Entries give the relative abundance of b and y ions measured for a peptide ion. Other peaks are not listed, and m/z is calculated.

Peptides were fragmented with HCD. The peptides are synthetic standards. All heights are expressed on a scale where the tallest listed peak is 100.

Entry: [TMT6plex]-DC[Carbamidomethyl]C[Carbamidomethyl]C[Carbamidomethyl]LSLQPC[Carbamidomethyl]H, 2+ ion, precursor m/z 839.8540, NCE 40
156.077 100 y1
316.107 29 y2
345.197 28 b1
413.160 27 y3
505.228 12 b2
665.258 16 b3
825.289 34 b4
938.373 23 b5
1025.405 34 b6
1138.489 6 b7
1266.548 5 b8
1523.631 2 b10

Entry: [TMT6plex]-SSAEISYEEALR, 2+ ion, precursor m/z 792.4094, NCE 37
175.119 100 y1
288.203 10 y2
317.202 35 b1
359.240 51 y3
404.234 26 b2
475.271 27 b3
488.283 43 y4
604.314 98 b4
617.325 7 y5
717.398 55 b5
780.389 11 y6
804.430 63 b6
867.421 28 y7
967.493 19 b7
980.505 33 y8
1096.536 31 b8
1109.547 13 y9
1180.584 16 y10
1225.579 27 b9
1267.616 26 y11
1296.616 17 b10

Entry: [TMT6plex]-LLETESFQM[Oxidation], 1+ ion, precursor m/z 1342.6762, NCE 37
166.053 2 y1
294.112 2 y2
343.254 90 b1
456.338 62 b2
585.381 100 b3
686.429 47 b4
815.471 76 b5
902.503 67 b6
1049.572 20 b7
1177.630 8 b8

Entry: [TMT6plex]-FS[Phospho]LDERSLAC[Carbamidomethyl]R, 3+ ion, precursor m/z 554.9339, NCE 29
175.119 3 y1
381.706 6 y6++
406.187 2 y3
446.227 100 y7++
503.740 2 y8++
519.271 1 y4
544.237 1 b2
560.282 6 y9++
606.303 3 y5
772.348 7 b4

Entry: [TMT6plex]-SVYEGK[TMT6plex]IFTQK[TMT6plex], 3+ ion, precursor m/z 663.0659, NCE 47
317.202 100 b1
376.276 44 y1
416.271 51 b2
504.334 18 y2
561.832 15 b6++
579.334 23 b3
605.382 22 y3
618.374 4 b7++
640.411 3 y7++
691.908 2 b8++
708.377 22 b4
742.432 1 b9++
752.450 20 y4
765.398 11 b5
786.464 1 y9++
806.461 2 b10++
865.534 7 y5

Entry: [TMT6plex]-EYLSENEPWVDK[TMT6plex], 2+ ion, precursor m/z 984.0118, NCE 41
359.213 100 b1
376.276 88 y1
491.303 25 y2
522.276 78 b2
590.371 20 y3
635.360 40 b3
722.392 22 b4
723.377 3 y10++
776.450 6 y4
851.435 25 b5
873.503 32 y5
965.478 27 b6
1002.546 2 y6
1094.520 18 b7
1191.573 2 b8
1332.663 3 y9
1377.652 2 b9

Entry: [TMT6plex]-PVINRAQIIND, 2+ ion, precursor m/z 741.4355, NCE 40
248.088 52 y2
361.172 13 y3
405.263 44 b5++
440.782 14 b6++
504.811 100 b7++
539.375 75 b3
561.353 48 b8++
617.895 25 b9++
653.418 25 b4
674.917 26 b10++
809.519 17 b5
829.453 24 y7
943.496 20 y8
1008.615 29 b7

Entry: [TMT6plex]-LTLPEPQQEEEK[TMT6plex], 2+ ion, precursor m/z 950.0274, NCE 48
343.254 100 b1
376.276 15 y1
444.302 59 b2
505.318 6 y2
557.386 10 b3
634.361 4 y3
763.404 2 y4
783.481 1 b5
891.462 1 y5

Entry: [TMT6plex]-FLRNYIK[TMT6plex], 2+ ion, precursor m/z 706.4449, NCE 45
376.276 85 y1
377.239 100 b1
489.360 24 y2
490.323 43 b2
646.424 18 b3
652.423 15 y3
760.467 9 b4
766.466 16 y4
923.530 15 b5
1036.614 12 b6

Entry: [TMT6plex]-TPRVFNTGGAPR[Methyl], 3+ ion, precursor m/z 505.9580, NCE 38
189.135 55 y1
286.187 26 y2
292.690 42 b3++
331.218 60 b1
357.224 7 y3
414.246 29 y4
471.267 98 y5
472.779 20 b6++
523.303 6 b7++
551.814 9 b8++
572.315 65 y6
580.325 73 b9++
593.328 66 y11++
615.843 100 b10++
664.370 8 b11++
686.358 51 y7
833.426 30 y8
932.495 18 y9
1159.642 7 b9
1230.679 7 b10

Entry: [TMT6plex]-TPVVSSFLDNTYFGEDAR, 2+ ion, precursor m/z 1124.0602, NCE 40
175.119 30 y1
246.156 100 y2
331.218 62 b1
361.183 11 y3
428.271 2 b2
490.226 2 y4
527.339 24 b3
547.247 5 y5
626.407 13 b4
694.315 7 y6
713.440 7 b5
800.472 9 b6
857.379 6 y7
947.540 6 b7
958.427 6 y8
1060.624 3 b8
1072.469 40 y9
1175.651 5 b9
1187.496 6 y10
1289.694 2 b10
1300.580 4 y11
1447.649 5 y12
1534.681 4 y13
1621.713 8 y14
1720.781 4 y15
1819.850 2 y16
1916.902 6 y17

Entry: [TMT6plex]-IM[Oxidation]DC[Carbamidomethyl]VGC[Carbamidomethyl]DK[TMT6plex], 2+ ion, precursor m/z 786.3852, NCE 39
343.254 47 b1
376.276 100 y1
490.290 5 b2
491.303 14 y2
605.317 12 b3
651.333 9 y3
708.355 40 y4
765.347 5 b4
807.423 12 y5
967.454 26 y6
1082.481 9 y7
1196.495 2 b8

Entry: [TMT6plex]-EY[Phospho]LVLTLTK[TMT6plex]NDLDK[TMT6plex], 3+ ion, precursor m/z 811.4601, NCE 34
359.213 12 b1
376.276 100 y1
491.303 9 y2
595.861 11 y6++
602.242 4 b2
604.387 35 y3
646.385 20 y7++
702.927 19 y8++
715.327 9 b3
719.414 5 y4
753.451 33 y9++
800.462 13 b9++
809.993 20 y10++
814.395 14 b4
833.457 17 y5
857.483 7 b10++
859.527 12 y11++
914.997 51 b11++
927.479 9 b5
971.539 10 b12++
1029.052 34 b13++
1037.584 5 y13++

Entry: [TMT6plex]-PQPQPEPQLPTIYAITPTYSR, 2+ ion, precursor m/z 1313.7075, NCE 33
175.119 8 y1
262.151 3 y2
425.214 2 y3
455.282 100 b2
552.334 5 b3
623.315 31 y5
680.393 67 b4
724.362 19 y6
777.446 2 b5
837.446 6 y7
860.967 3 y15++
906.488 45 b6
908.484 9 y8
974.015 5 y17++
1071.547 10 y9
1086.570 6 y19++
1131.600 11 b8
1184.631 3 y10
1244.684 18 b9
1382.731 20 y12
1442.784 2 b11
1495.816 3 y13
1555.868 3 b12
1720.927 13 y15
1947.022 6 y17